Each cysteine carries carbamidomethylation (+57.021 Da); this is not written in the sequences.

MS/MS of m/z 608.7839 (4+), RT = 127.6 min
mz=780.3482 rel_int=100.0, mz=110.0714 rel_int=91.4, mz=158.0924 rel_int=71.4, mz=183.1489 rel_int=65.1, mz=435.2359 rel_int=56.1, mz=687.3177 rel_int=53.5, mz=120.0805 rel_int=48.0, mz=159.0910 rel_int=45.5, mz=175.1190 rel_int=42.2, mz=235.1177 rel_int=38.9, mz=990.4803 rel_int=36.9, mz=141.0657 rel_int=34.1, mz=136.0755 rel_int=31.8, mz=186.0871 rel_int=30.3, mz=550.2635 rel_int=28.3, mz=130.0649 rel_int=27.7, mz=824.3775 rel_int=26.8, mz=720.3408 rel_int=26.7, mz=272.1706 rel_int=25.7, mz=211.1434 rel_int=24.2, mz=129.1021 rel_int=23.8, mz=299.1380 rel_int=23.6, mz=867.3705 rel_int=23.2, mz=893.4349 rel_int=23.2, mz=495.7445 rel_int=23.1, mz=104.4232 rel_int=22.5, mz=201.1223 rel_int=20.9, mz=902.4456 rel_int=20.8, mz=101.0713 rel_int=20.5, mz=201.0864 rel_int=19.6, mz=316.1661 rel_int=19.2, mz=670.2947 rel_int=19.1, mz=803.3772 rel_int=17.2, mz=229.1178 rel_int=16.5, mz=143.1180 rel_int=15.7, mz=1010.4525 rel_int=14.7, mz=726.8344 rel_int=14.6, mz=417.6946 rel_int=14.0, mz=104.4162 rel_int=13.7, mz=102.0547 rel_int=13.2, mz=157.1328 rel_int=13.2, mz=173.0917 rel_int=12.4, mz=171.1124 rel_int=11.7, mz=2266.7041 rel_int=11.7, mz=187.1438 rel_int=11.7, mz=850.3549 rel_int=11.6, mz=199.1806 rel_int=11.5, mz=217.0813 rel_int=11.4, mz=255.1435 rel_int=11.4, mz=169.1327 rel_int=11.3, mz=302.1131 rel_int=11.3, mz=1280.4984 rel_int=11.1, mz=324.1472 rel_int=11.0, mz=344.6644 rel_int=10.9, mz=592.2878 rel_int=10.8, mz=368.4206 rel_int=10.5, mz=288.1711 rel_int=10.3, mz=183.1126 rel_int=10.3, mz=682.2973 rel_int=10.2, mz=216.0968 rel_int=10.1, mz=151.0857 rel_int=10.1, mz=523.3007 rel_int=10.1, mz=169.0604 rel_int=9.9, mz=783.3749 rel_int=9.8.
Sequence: NAPHTAQM[Oxidation]LLAEEWHHDYPR
Confidence: 99%
Elemental formula: C107H154N32O32S
Monoisotopic mass: 2431.1128 Da
Error: -2.6 ppm
Bond coverage: 13 of 19
Protein's organism: Bordetella bronchiseptica
Precursor neutral mass: 2431.106 Da
Residues the ladder does not order: N1-A2, P3-A6, A11-E13
Peak labels:
- 101.0713: imm Q
- 102.0547: imm E
- 110.0714: imm H
- 136.0755: imm Y
- 158.0924: a2
- 159.0910: imm W
- 169.0604: b2-NH3
- 173.0917: int TA
- 175.1190: y1
- 186.0871: b2
- 201.0864: int AE
- 235.1177: int PH
- 255.1435: a3
- 272.1706: y2
- 324.1472: int WH
- 435.2359: y3
- 550.2635: y4
- 592.2878: b6
- 670.2947: y10++
- 682.2973: int PHTAQM[Oxidation]
- 687.3177: y5
- 720.3408: b7
- 726.8344: y11++
- 783.3749: y12++
- 803.3772: b8-CH4SO
- 824.3775: y6
- 850.3549: b8-NH3
- 867.3705: b8
- 1010.4525: y7

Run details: Sample source (organism): Bordetella bronchiseptica. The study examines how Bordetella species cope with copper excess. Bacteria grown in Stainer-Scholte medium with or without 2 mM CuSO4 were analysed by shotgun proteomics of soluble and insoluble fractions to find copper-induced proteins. Experimental condition: material: cells; medium: Stainer-Scholte medium. Proteolysis was carried out with trypsin. Instrument used: Q Exactive.